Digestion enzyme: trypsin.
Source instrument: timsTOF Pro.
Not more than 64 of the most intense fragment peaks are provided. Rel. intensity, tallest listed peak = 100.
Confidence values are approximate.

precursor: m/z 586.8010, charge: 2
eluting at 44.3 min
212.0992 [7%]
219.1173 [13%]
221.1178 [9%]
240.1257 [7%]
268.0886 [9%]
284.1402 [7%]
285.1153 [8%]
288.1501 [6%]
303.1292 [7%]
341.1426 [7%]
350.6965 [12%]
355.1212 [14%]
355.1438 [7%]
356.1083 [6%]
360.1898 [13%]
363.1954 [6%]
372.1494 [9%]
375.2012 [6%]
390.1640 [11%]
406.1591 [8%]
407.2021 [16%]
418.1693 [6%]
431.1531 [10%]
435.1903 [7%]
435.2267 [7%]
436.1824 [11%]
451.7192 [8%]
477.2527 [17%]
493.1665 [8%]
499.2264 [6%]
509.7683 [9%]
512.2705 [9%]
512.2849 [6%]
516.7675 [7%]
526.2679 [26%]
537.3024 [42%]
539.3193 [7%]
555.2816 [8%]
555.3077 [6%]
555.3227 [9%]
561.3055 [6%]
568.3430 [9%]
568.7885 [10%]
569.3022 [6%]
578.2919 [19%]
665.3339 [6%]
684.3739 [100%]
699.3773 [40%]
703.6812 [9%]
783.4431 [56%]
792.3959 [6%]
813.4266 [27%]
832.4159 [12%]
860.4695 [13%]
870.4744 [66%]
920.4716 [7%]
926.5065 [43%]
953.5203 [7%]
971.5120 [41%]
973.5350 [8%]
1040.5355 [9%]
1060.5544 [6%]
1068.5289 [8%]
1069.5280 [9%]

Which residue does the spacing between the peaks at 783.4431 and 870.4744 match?
The gap amounts to 87.0313; the matching residue is serine (S) at residue mass 87.0320.

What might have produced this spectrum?
NSTSVFINYK
Confidence: 99%

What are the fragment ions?
285.1153 -> b3-H2O | 303.1292 -> b3 | 372.1494 -> b4-H2O | 375.2012 -> internal FIN | 390.1640 -> b4 | 435.2267 -> internal TSVF | 477.2527 -> y8-H2O^2 | 537.3024 -> y4 | 578.2919 -> precursor-NH3^2 | 684.3739 -> y5 | 783.4431 -> y6 | 870.4744 -> y7 | 953.5203 -> y8-H2O | 971.5120 -> y8 | 1040.5355 -> y9-H2O

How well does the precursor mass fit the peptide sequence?
The calculated m/z is 586.8009, so the error is +0.1 ppm.

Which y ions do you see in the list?
y4, y5, y6, y7 and y8.

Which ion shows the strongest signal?
Ion: y5. m/z: 684.3739. Corresponds to the last 5 residues (FINYK), charge 1+.

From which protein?
Iron complex outermembrane recepter protein (SAMN05444388_103414, A0A1M5LCE9), residues 299 to 308.